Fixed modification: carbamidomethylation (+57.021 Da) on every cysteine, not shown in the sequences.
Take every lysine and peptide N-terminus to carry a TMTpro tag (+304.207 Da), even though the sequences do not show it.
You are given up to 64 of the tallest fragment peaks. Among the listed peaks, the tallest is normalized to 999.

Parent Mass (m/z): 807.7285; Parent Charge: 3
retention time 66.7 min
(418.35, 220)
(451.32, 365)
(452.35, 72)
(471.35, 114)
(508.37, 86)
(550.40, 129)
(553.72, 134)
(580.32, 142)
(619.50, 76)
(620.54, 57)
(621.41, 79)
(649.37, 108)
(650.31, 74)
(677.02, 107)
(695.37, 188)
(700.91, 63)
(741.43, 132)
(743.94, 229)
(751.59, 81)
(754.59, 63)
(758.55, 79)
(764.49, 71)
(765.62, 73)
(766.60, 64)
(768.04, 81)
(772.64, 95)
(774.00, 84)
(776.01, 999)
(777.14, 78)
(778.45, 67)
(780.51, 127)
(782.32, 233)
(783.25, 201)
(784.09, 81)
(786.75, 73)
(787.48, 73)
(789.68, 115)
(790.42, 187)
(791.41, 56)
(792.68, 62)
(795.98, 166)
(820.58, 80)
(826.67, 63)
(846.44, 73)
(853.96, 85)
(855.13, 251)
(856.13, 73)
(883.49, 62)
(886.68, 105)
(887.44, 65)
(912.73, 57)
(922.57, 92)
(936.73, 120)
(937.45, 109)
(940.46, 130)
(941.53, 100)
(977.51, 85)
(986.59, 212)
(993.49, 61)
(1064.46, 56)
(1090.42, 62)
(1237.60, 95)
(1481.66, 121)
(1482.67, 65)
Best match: IPDSEM(+15.99)LMDEGTSDEK - 0.65; IPDSEMLM(+15.99)DEGTSDEK - 0.35
Protein match: Soluble lamin-associated protein of 75 kDa (FAM169A, Q9Y6X4)
Taxon: Homo sapiens
Measured neutral mass: 2420.164 Da
Explained peaks (top candidate):
418.35,b1
451.32,y1
452.35,y1 M+1
580.32,y2
619.50,b8++
649.37,y9-H2O++
677.02,b9++
695.37,y3
741.43,b10++
782.32,y4
820.58,b12++
846.44,b5
883.49,y5
940.46,y6
941.53,y6 M+1
993.49,b6
1237.60,b8
1481.66,b10
1482.67,b10 M+1

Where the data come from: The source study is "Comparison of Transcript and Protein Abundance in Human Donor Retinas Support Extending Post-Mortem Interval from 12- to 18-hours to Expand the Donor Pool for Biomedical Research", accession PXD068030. Taxonomy: Homo sapiens. The sample: material: retina (macular punch inferior to fovea); mixed in multiplex: post-mortem interval 12 h and 18 h, 7 donors; fraction: high pH fraction 20% acetonitrile. The digestion used trypsin. Instrument = Orbitrap Eclipse; fragmentation = CID. Fragments were measured at unit resolution, so match them within 0.5 m/z.